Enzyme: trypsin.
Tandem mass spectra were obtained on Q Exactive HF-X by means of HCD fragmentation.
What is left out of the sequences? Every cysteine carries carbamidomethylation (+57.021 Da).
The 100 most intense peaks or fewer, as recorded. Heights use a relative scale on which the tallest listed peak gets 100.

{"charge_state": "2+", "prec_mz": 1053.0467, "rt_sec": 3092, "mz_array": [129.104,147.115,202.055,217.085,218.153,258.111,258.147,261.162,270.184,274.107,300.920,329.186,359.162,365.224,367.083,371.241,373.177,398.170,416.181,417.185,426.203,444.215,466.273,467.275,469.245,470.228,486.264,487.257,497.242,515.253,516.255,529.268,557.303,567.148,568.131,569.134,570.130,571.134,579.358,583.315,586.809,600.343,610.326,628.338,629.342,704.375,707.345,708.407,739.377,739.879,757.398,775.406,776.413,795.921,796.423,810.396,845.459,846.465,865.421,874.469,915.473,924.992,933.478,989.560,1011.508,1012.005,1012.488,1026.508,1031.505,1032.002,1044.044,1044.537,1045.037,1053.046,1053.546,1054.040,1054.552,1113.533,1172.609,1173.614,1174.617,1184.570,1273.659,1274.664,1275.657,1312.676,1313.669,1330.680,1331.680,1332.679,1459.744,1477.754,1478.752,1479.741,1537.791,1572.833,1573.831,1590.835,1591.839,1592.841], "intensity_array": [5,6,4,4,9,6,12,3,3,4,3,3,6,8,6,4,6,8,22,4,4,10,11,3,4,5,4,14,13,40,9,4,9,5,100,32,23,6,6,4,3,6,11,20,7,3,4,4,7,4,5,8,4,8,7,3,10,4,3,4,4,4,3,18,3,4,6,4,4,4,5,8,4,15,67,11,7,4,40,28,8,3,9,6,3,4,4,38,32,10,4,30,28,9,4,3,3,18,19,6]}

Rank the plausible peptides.
#1 AADTGVLFGTPTEHEITFAK	firm, 99%

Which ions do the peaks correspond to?
129.104 = y1-H2O; 147.115 = y1; 217.085 = int(DT); 218.153 = y2; 258.111 = b3; 258.147 = int(TGV); 261.162 = int(LF); 270.184 = int(GVL); 274.107 = int(DTG); 359.162 = b4; 365.224 = y3; 373.177 = int(DTGV); 398.170 = b5-H2O; 416.181 = b5; 417.185 = b5 M+1; 466.273 = y4; 467.275 = y4 M+1; 487.257 = a6; 497.242 = b6-H2O; 515.253 = b6; 516.255 = b6 M+1; 579.358 = y5; 586.809 = y10²⁺; 600.343 = a7; 610.326 = b7-H2O; 628.338 = b7; 629.342 = b7 M+1; 707.345 = int(PTEHEI); 708.407 = y6; 739.377 = y13²⁺; 739.879 = y13²⁺ M+1; 757.398 = b8-H2O; 775.406 = b8; 776.413 = b8 M+1; 795.921 = y14²⁺; 796.423 = y14²⁺ M+1; 845.459 = y7; 846.465 = y7 M+1; 915.473 = b10-H2O; 933.478 = b10; 1044.044 = precursor-H2O²⁺; 1044.537 = precursor-NH3²⁺; 1045.037 = precursor-NH3²⁺ M+1; 1053.046 = precursor²⁺; 1172.609 = y10; 1173.614 = y10 M+1; 1174.617 = y10 M+2; 1273.659 = y11; 1274.664 = y11 M+1; 1275.657 = y11 M+2; 1312.676 = y12-H2O; 1313.669 = y12-H2O M+1; 1330.680 = y12; 1331.680 = y12 M+1; 1332.679 = y12 M+2; 1459.744 = y13-H2O; 1477.754 = y13; 1478.752 = y13 M+1; 1572.833 = y14-H2O; 1573.831 = y14-H2O M+1; 1590.835 = y14; 1591.839 = y14 M+1; 1592.841 = y14 M+2

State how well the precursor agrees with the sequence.
Error in ppm: +14.8 (calculated m/z 1053.0311).

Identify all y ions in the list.
y1, y2, y3, y4, y5, y6, y7, y10, y11, y12, y13 and y14.

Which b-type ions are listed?
b3, b4, b5, b6, b7, b8 and b10.

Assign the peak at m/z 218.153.
At m/z 218.153 the ion is y2, which denotes the last 2 residues (AK), charge 1+.